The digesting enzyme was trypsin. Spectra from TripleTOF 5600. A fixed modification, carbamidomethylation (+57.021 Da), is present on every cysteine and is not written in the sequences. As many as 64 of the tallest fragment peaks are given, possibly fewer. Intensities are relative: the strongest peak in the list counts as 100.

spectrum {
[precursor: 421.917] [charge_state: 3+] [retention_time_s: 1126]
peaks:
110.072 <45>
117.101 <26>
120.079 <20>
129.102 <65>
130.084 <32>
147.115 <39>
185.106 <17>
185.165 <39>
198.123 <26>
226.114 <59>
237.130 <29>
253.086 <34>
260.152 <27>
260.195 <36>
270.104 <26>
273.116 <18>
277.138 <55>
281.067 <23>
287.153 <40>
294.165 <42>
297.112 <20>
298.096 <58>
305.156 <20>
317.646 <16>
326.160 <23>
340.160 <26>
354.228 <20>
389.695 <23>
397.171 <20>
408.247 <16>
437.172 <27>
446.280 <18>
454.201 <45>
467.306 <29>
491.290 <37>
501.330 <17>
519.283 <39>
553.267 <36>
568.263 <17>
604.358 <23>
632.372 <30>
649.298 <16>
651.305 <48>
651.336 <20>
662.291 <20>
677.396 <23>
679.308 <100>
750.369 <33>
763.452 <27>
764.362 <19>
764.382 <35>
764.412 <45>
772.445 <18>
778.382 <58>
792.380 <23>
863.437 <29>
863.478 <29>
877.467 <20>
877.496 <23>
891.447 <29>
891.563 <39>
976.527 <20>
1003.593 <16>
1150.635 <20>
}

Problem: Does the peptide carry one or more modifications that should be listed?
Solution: No, none.

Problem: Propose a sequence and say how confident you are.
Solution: IVCHRPQILK, 0.99

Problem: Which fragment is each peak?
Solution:
| m/z | ion |
|---|---|
| 110.072 | H immonium |
| 129.102 | y1-H2O |
| 130.084 | y1-NH3 |
| 147.115 | y1 |
| 185.165 | a2 |
| 260.195 | y2 |
| 446.280 | y7++ |
| 501.330 | y4 |
| 891.447 | b7 |
| 891.563 | y7 |
| 1150.635 | y9 |

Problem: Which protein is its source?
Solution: Zona pellucida sperm-binding protein 3 receptor (Zp3r, G3X970), residues 221 to 230.

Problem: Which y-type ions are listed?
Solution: y1, y2, y4, y7 and y9.

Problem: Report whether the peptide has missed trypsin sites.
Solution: No missed sites.